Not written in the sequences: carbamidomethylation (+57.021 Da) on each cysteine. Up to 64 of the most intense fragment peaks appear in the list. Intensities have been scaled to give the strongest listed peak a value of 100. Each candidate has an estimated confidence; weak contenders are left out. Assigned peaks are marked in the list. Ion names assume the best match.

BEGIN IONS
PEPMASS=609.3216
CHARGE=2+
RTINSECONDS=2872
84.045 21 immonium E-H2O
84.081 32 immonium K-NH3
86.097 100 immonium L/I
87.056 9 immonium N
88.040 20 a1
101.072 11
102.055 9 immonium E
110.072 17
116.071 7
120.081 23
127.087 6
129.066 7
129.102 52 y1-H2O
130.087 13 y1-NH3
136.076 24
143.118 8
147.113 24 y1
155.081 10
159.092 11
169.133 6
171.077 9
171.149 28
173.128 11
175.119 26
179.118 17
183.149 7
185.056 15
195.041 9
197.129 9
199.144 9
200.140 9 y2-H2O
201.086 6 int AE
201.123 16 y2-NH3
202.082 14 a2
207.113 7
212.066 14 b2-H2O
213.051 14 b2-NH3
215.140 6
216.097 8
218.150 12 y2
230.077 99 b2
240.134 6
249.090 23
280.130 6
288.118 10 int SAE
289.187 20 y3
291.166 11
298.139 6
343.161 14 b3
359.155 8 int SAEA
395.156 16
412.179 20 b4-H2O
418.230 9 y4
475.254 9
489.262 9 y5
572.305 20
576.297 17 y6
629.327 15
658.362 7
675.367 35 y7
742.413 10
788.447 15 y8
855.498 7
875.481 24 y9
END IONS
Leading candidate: DNLSLVSAEAAK, confident, 99%
Modifications: none | Monoisotopic mass: 1216.6299 Da | Intensity explained: 60% | Bond coverage: 10 of 11 | Order not shown by the fragments: D1-N2

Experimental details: Proteins were subjected to digestion with trypsin. Measured on Q Exactive (HCD).